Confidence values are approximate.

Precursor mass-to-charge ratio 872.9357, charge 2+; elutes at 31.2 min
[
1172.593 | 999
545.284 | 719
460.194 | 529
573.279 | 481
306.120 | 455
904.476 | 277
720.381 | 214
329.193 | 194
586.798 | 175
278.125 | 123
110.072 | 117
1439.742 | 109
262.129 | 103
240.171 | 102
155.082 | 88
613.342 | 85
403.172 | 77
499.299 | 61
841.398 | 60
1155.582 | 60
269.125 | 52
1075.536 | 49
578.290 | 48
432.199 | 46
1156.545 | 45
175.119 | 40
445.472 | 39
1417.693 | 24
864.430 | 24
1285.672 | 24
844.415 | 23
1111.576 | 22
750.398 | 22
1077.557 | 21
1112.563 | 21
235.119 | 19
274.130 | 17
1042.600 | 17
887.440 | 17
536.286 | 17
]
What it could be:
- [-17.0265]-QGHPGIPGNPGHNGLPGR (confidence 99%)
Modifications: cyclisation to pyroglutamate on the N-terminus | Elemental formula: C75H113N27O22 | Monoisotopic mass: 1743.8553 Da | Error: +0.9 ppm | Intensity explained: 91% | Observed mass: 1743.857 Da | Order not shown by the fragments: Q1-H3, G8-N9, P10-G11, G14-L15, P16-G17
Fragment annotation: Imm-H 110.07, internal-PG 155.08, y1 175.12, internal-HP 235.12, internal-PGN 269.13, a3 278.13, b3 306.12, y3 329.19, b4 403.17, a5 432.20, b5 460.19, y5 499.30, internal-PGIPGN 536.29, a6 545.28, b6 573.28, y12-17^2 578.29, y12^2 586.80, y6 613.34, y15^2 720.38, y7 750.40, b9 841.40, y9-17 887.44, y9 904.48, y11 1075.54, y12 1172.59, y13 1285.67, y15 1439.74

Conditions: Biological source: Homo sapiens. The peptides result from digestion with trypsin. MS/MS fragmentation: HCD.